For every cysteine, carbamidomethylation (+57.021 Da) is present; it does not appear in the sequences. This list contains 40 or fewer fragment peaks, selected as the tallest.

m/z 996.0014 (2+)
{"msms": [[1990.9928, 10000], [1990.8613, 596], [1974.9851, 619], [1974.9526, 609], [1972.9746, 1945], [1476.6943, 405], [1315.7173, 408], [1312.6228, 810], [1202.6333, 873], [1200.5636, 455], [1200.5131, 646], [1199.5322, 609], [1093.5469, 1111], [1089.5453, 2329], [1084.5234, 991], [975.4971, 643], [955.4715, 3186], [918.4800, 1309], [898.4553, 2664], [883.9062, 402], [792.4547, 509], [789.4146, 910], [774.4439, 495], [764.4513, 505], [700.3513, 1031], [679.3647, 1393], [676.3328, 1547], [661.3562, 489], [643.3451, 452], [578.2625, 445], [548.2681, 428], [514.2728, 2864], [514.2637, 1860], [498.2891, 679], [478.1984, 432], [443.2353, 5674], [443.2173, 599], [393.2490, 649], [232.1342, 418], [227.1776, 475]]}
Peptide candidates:
1) LLTTSYLDEGPTWAPNGR [high, 99%]
Modifications: none
Monoisotopic mass: 1989.9796 Da
Intensity explained: 64%
Bonds covered: 9 of 17
From protein: Tol-Pal system protein TolB (tolB, Q9A3H4)
Protein positions: 371-388
Species: Caulobacter vibrioides
Residues whose order the peaks leave open: T3-Y6, P11-T12, P15-R18
What each peak is:
m/z 1990.99: precursor
m/z 443.24: y4
m/z 955.47: y9
m/z 514.27: y5
m/z 898.46: y8
m/z 679.36: b6
m/z 1093.55: b10
m/z 700.35: y6
m/z 1084.52: y10
m/z 1312.62: y12
m/z 498.29: b5-H2O
m/z 1199.53: y11
m/z 792.45: b7
m/z 764.45: a7
m/z 774.44: b7-H2O
m/z 661.36: b6-H2O
m/z 227.18: b2
Probably co-isolated: AQYDVVIIGGGPGGYNAAIR, 2+, precursor 996.02. Ions: b6 676.33, b7 789.41, y9 918.48, y10 975.50, y12 1089.55, y13 1202.63, y14 1315.72

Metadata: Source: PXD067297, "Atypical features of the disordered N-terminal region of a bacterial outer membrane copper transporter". Species sampled: Caulobacter vibrioides NA1000. Sample conditions: strain: NA1000; medium: PYE. Protease: trypsin. These spectra were measured on timsTOF Pro.